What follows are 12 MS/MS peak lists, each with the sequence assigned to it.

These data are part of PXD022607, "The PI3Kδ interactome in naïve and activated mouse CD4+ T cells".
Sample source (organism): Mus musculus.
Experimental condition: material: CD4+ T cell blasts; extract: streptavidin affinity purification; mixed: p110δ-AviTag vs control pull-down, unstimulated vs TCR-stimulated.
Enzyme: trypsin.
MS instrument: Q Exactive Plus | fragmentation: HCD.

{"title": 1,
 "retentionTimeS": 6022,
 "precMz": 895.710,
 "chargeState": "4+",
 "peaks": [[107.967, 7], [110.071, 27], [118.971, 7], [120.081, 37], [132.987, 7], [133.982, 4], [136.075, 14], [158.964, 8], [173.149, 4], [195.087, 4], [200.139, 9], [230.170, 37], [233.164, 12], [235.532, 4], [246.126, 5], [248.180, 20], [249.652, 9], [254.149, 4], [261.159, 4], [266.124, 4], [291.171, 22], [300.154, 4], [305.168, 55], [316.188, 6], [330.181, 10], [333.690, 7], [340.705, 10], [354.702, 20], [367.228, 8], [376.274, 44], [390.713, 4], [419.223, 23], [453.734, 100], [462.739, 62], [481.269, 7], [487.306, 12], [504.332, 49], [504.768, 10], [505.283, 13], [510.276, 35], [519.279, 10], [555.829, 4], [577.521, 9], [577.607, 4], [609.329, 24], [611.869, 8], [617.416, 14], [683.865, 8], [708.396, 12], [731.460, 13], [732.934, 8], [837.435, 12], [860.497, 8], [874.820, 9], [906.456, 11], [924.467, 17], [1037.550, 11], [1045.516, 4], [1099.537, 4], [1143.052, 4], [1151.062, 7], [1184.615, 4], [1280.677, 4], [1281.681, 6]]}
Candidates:
* (+229.16)-HNQVESIFLSAIDMYGHQFC(+57.02)IENLQK(+229.16) (prob. 99%)
Explained intensity: 74%
Source protein: Acetyl-CoA carboxylase 1 (Acaca, Q5SWU9)
Matched peaks: y1 (376.274), y2 (504.332), y3 (617.416), y4 (731.460), y5 (860.497), y8 (1280.677), b1 (367.228), b2 (481.269), b3 (609.329), b3 2+ (305.168), b4 (708.396), b4 2+ (354.702), b5 (837.435), b5 2+ (419.223), b6 (924.467), b6 2+ (462.739), b7 (1037.550), b7 2+ (519.279), b8 (1184.615), b6-H2O (906.456), b6-H2O 2+ (453.734), b7-H2O 2+ (510.276), b10-H2O 2+ (683.865), GH internal (195.087), IF-CO internal (233.164), IF internal (261.159), HQ internal (266.124), AID internal (300.154), imm. H (110.071), imm. F (120.081), imm. Y (136.075), intact tag (230.170), y8 isotope (1281.681)

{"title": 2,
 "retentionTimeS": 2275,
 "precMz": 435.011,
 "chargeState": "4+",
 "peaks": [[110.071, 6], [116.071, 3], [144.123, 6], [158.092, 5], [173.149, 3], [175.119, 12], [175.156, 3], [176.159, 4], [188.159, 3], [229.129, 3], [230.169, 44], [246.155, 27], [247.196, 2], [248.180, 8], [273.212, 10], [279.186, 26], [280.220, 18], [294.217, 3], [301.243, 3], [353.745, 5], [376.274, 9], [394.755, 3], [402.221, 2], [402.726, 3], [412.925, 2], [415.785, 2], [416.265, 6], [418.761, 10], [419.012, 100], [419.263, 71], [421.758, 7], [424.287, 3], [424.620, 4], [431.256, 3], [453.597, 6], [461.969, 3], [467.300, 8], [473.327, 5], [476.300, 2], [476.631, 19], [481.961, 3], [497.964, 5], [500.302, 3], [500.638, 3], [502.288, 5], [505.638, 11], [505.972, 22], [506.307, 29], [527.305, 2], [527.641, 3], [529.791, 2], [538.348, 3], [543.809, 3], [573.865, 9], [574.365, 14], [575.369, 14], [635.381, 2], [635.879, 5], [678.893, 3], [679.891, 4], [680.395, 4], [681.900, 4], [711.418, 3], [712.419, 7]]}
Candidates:
* (+229.16)-K(+229.16)M(+15.99)GDK(+229.16)VEAR (prob. 90%)
Explained intensity: 45%
Matched peaks: y1 (175.119), y2 (246.155), y5 2+ (416.265), y7 2+ (502.288), b1 2+ (294.217), b7 3+ (497.964), y1-NH3 (158.092), y2-NH3 (229.129), parent-CH4SO 4+ (419.012), intact tag (230.169), parent-CH4SO 4+ isotope (419.263)

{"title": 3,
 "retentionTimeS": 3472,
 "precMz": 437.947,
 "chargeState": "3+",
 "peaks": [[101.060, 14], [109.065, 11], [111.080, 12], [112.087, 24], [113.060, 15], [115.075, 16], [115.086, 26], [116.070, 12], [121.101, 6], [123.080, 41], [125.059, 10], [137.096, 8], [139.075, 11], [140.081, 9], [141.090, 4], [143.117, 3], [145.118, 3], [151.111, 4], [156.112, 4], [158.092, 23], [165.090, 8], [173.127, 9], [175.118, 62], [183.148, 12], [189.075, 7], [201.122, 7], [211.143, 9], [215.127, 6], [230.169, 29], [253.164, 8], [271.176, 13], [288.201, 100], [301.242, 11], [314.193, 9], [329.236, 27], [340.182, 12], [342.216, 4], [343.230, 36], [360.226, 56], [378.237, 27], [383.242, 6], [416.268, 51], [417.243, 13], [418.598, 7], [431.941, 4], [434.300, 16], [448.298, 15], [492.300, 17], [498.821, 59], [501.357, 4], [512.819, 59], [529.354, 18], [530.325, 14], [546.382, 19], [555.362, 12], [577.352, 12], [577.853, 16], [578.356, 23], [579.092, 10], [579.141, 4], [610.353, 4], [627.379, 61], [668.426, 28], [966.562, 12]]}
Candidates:
* (+229.16)-VSLRPLELR (prob. 99%)
Explained intensity: 58%
Source protein: Neurobeachin-like protein 2 (Nbeal2, Q6ZQA0)
Matched peaks: y1 (175.118), y2 (288.201), y3 (417.243), y4 (530.325), y5 (627.379), y5 2+ (314.193), y8 2+ (492.300), b1 (329.236), b2 (416.268), b3 (529.354), b4 2+ (343.230), b6 2+ (448.298), b7 2+ (512.819), y1-NH3 (158.092), y2-NH3 (271.176), y5-NH3 (610.353), y8-NH3 (966.562), b4-NH3 (668.426), b5-NH3 2+ (383.242), a1 (301.242), a3 (501.357), parent-H2O 3+ (431.941), SL-CO internal (173.127), PL-CO internal (183.148), SL internal (201.122), PL internal (211.143), PLE internal (340.182), imm. R-NH3 (112.087), intact tag (230.169)

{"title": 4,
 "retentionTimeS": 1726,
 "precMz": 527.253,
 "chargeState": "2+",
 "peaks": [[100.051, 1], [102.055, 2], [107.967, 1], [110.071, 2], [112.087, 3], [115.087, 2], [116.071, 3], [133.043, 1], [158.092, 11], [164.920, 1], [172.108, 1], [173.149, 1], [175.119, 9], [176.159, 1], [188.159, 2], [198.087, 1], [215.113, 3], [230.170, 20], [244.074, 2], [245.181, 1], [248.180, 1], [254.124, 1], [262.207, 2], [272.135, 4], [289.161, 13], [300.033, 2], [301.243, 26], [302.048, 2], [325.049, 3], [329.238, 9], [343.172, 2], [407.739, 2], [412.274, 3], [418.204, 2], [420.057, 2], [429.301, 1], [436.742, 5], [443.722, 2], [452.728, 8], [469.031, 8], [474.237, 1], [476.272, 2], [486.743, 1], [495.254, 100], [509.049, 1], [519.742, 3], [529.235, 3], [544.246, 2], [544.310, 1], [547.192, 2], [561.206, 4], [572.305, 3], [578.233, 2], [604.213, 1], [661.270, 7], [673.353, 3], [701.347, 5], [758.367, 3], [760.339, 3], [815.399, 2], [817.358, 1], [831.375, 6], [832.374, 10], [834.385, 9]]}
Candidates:
* (+229.16)-VM(+15.99)C(+57.02)EGGR (prob. 99%)
Explained intensity: 68%
Source protein: Tyrosine-protein phosphatase non-receptor type 6 (Ptpn6, P29351)
Matched peaks: y1 (175.119), y3 (289.161), y4 (418.204), y5 (578.233), b1 (329.238), b2 (476.272), y1-NH3 (158.092), y2-NH3 (215.113), y3-NH3 (272.135), y5-NH3 (561.206), y6-CH4SO (661.270), b2-CH4SO (412.274), b3-CH4SO (572.305), b4-CH4SO (701.347), b5-CH4SO (758.367), a1 (301.243), parent-CH4SO 2+ (495.254), imm. E (102.055), imm. R-NH3 (112.087), imm. C(cam) (133.043), intact tag (230.170)

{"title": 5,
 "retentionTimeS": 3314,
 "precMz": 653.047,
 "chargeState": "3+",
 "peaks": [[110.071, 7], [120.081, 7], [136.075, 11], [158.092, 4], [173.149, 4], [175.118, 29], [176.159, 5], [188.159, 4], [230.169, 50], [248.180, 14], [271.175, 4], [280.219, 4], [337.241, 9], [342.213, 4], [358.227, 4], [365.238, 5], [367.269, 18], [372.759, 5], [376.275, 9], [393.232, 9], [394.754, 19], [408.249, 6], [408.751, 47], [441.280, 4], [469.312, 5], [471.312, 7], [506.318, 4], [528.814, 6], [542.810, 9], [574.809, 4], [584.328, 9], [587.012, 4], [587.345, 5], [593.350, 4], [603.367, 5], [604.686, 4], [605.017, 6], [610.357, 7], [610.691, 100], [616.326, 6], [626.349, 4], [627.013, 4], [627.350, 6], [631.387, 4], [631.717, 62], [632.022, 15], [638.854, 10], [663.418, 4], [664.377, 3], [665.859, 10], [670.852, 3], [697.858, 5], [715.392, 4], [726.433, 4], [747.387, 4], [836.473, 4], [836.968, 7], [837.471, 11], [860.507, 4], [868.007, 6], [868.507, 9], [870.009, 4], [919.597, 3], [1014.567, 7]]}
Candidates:
* (+229.16)-YLSAM(+15.99)QVADK(+229.16)K(+229.16) (prob. 90%)
Explained intensity: 27%
Source protein: Beta-catenin-like protein 1 (Ctnnbl1, Q9CWL8)
Matched peaks: y1 (376.275), y2 2+ (367.269), y4 (919.597), b1 (393.232), b2 (506.318), b3 (593.350), b4 (664.377), a1 (365.238), parent-CH4SO 3+ (631.717), imm. Y (136.075), intact tag (230.169)

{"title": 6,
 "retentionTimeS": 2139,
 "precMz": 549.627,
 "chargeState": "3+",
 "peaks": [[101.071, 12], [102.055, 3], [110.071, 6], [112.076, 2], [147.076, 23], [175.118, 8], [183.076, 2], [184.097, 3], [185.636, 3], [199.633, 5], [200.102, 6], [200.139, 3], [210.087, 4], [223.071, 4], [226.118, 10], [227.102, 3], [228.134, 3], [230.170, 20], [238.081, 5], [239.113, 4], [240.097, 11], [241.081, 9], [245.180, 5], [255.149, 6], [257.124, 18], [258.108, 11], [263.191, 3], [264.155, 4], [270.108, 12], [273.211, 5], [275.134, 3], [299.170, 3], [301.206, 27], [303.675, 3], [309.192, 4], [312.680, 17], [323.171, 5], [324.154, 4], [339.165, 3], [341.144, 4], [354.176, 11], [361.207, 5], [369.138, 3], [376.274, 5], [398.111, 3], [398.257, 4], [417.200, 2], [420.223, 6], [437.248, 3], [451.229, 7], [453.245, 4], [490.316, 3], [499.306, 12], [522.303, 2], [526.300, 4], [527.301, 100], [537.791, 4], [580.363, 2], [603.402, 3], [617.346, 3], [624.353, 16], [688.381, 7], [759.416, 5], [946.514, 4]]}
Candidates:
* (+229.16)-APEPPPQQVAQQQ (prob. 99%)
Explained intensity: 64%
Source protein: Chromodomain-helicase-DNA-binding protein 4 (Chd4, Q6PDQ2)
Matched peaks: y1 (147.076), y2 (275.134), b1 (301.206), b2 (398.257), b3 (527.301), b4 (624.353), b7 (946.514), y2-H2O (257.124), y2-NH3 (258.108), a1 (273.211), a3 (499.306), AQ internal (200.102), QV-CO internal (200.139), PQ internal (226.118), PE internal (227.102), QV internal (228.134), QVA internal (299.170), PPQ internal (323.171), PEP internal (324.154), PQQ internal (354.176), PPPQ internal (420.223), PPQQ internal (451.229), PQQV internal (453.245), imm. Q (101.071), imm. E (102.055), intact tag (230.170)

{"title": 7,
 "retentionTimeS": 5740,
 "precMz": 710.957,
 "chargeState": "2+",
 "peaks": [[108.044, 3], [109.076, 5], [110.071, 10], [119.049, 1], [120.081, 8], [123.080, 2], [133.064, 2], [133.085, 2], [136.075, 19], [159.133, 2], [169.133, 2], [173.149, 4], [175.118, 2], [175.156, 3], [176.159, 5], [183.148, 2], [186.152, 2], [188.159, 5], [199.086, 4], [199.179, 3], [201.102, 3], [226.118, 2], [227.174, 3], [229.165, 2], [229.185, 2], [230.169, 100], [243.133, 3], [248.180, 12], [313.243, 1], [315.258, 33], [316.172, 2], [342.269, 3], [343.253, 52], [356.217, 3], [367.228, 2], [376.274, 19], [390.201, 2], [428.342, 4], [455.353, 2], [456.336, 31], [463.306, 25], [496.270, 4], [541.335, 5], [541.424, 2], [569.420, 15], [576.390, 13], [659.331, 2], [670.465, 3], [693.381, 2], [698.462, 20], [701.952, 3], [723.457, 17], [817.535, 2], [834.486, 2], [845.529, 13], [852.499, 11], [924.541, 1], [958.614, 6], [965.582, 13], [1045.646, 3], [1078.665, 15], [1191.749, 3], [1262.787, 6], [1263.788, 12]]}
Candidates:
* (+229.16)-IILEFLSK(+229.16) (prob. 99%)
Explained intensity: 75%
Source protein: DNA mismatch repair protein Msh2 (Msh2, P43247)
Matched peaks: y1 (376.274), y2 (463.306), y3 (576.390), y4 (723.457), y5 (852.499), y6 (965.582), y7 (1078.665), b1 (343.253), b2 (456.336), b3 (569.420), b4 (698.462), b5 (845.529), b6 (958.614), b7 (1045.646), y5-H2O (834.486), a1 (315.258), a2 (428.342), a3 (541.424), a4 (670.465), a5 (817.535), parent-H2O 2+ (701.952), IL-CO internal (199.179), IL internal (227.174), LE internal (243.133), ILE internal (356.217), LEF internal (390.201), imm. F (120.081), intact tag (230.169)

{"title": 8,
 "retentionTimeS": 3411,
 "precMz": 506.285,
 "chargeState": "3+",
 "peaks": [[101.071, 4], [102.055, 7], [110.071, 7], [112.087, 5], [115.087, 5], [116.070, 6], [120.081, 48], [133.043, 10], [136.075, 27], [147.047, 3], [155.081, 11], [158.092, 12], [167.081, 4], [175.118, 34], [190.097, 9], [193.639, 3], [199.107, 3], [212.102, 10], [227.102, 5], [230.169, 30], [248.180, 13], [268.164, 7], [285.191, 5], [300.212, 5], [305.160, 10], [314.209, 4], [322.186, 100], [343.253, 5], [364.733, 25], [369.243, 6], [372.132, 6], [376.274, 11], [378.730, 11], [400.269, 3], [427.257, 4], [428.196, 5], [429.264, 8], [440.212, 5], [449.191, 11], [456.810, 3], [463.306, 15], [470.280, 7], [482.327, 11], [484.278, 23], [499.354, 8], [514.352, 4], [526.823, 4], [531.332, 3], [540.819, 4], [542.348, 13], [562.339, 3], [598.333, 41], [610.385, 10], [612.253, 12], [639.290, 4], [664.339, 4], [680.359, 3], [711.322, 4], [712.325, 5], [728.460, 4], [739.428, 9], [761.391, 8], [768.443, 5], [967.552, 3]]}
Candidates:
* (+229.16)-RLQEPNLDFR (prob. 99%)
Explained intensity: 60%
Source protein: MKIAA0225 protein (Nup205, Q6ZQG1)
Matched peaks: y1 (175.118), y2 (322.186), y5 (664.339), y6 (761.391), b1 2+ (193.639), b2 (499.354), b3 2+ (314.209), b4 2+ (378.730), b5 2+ (427.257), b6 (967.552), b6 2+ (484.278), b7 2+ (540.819), b8 2+ (598.333), y1-NH3 (158.092), y2-NH3 (305.160), b2-NH3 (482.327), b3-NH3 (610.385), b4-NH3 (739.428), EP-CO internal (199.107), PN internal (212.102), EP internal (227.102), PNLD internal (440.212), imm. Q (101.071), imm. E (102.055), imm. R-NH3 (112.087), imm. F (120.081), intact tag (230.169)

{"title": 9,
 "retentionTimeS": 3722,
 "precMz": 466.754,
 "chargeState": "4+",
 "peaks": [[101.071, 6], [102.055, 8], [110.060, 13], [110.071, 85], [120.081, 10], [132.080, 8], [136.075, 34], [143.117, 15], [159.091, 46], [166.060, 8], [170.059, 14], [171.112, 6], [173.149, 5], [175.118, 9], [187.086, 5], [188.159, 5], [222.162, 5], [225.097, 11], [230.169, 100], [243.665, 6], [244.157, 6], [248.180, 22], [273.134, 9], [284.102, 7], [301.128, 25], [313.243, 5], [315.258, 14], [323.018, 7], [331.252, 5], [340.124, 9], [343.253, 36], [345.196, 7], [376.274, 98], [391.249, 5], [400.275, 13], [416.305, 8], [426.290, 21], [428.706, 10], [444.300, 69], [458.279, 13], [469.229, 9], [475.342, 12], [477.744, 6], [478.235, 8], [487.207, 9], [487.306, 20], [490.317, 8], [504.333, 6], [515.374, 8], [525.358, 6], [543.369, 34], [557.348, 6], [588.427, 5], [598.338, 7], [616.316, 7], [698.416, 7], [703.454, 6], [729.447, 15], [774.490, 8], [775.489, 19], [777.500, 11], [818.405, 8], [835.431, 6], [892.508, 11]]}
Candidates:
* (+229.16)-LTVWYHSDEQK(+229.16) (prob. 99%)
Explained intensity: 71%
Source protein: Extended synaptotagmin-1 (Esyt1, Q3U7R1)
Matched peaks: y1 (376.274), y2 (504.333), y5 (835.431), b1 (343.253), b2 (444.300), b3 (543.369), b4 (729.447), b5 (892.508), b8 2+ (616.316), y2-NH3 (487.306), y2-NH3 2+ (244.157), y5-NH3 (818.405), y6-H2O 2+ (477.744), y6-NH3 2+ (478.235), b2-H2O (426.290), b3-H2O (525.358), a1 (315.258), a2 (416.305), a3 (515.374), HS internal (225.097), YH-CO internal (273.134), YH internal (301.128), HSD internal (340.124), WYH internal (487.207), imm. Q (101.071), imm. E (102.055), imm. H (110.071), imm. Y (136.075), imm. W (159.091), intact tag (230.169)

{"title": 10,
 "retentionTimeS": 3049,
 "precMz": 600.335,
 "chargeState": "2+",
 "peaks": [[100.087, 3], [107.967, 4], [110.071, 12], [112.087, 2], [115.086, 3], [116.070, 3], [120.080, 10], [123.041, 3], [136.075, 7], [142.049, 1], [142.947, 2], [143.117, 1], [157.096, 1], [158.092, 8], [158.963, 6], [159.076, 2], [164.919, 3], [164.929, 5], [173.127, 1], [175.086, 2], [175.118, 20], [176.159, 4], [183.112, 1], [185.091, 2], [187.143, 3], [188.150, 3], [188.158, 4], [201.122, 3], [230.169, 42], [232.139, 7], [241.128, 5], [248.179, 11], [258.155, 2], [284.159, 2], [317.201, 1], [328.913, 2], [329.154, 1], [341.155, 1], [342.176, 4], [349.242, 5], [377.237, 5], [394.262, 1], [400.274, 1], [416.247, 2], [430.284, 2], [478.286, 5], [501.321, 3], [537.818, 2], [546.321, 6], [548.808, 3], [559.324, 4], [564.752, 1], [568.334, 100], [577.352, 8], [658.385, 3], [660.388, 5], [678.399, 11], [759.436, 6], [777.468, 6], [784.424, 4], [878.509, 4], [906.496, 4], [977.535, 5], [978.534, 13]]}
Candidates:
* (+229.16)-FTVTVTM(+15.99)R (prob. 99%)
Explained intensity: 60%
Source protein: Large ribosomal subunit protein bL28m (Mrpl28, Q9D1B9)
Matched peaks: y1 (175.118), b1 (377.237), b2 (478.286), b3 (577.352), b4 (678.399), b5 (777.468), b6 (878.509), y1-NH3 (158.092), y2-CH4SO (258.155), y6-CH4SO (658.385), y7-CH4SO (759.436), b4-H2O (660.388), a1 (349.242), parent-CH4SO 2+ (568.334), imm. R-NH3 (112.087), imm. F (120.080), intact tag (230.169)

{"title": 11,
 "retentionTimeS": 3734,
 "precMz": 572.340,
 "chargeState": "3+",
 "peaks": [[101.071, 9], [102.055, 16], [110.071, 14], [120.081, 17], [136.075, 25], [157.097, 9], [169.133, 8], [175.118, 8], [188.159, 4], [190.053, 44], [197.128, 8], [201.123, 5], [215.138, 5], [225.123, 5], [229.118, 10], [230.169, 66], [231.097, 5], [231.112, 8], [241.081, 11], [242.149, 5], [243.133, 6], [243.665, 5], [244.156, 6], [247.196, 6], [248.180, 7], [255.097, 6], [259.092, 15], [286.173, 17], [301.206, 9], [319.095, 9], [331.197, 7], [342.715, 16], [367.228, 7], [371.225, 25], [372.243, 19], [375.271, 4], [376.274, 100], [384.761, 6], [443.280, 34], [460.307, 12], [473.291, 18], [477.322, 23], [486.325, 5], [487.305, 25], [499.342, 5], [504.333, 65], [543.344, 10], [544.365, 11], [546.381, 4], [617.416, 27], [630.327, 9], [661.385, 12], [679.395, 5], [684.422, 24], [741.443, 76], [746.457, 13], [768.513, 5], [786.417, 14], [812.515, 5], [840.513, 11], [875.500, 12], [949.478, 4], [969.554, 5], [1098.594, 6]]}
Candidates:
* (+229.16)-AAAQLGVEELQK(+229.16) (prob. 99%)
Explained intensity: 61%
Source protein: Golgin subfamily A member 2 (Golga2, Q921M4)
Matched peaks: y1 (376.274), y2 (504.333), y3 (617.416), y4 (746.457), y5 (875.500), b1 (301.206), b2 (372.243), b3 (443.280), b5 (684.422), b6 (741.443), b7 (840.513), b8 (969.554), b9 (1098.594), y2-H2O (486.325), y2-NH3 (487.305), y2-NH3 2+ (244.156), a7 (812.515), GV internal (157.097), VE-CO internal (201.123), EL-CO internal (215.138), EL-H2O internal (225.123), VE internal (229.118), EE-CO internal (231.097), EE-H2O internal (241.081), QL internal (242.149), EL internal (243.133), EE internal (259.092), imm. Q (101.071), imm. E (102.055), intact tag (230.169)

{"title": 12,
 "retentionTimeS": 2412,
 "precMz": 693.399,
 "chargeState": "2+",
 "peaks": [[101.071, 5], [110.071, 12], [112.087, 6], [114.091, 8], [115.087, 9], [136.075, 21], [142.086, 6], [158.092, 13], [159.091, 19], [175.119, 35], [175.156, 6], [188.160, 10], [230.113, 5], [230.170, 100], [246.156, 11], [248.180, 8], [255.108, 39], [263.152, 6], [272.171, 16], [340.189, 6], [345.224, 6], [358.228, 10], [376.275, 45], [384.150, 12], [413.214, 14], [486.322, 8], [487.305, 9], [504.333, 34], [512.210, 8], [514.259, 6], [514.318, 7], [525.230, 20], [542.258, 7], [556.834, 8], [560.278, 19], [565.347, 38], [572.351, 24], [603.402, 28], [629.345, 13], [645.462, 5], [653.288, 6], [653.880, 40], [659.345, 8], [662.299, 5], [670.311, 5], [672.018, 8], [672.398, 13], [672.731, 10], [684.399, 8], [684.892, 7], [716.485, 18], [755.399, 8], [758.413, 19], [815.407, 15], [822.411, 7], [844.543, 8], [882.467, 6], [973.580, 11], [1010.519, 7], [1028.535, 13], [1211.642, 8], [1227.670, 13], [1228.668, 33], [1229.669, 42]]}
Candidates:
* (+42.01)-VDREQLVQK(+229.16) (prob. 99%)
Explained intensity: 42%
Source protein: 14-3-3 protein gamma (Ywhag, P61982)
Matched peaks: y1 (376.275), y2 (504.333), y3 (603.402), y4 (716.485), y5 (844.543), y6 (973.580), y7 2+ (565.347), b1 (142.086), b3 (413.214), b4 (542.258), b5 (670.311), b7 (882.467), b8 (1010.519), y2-H2O (486.322), y7-NH3 2+ (556.834), b4-NH3 (525.230), b5-NH3 (653.288), a1 (114.091), a4 (514.259), parent-H2O 2+ (684.399), parent-NH3 2+ (684.892), imm. Q (101.071), imm. R-NH3 (112.087), intact tag (230.170)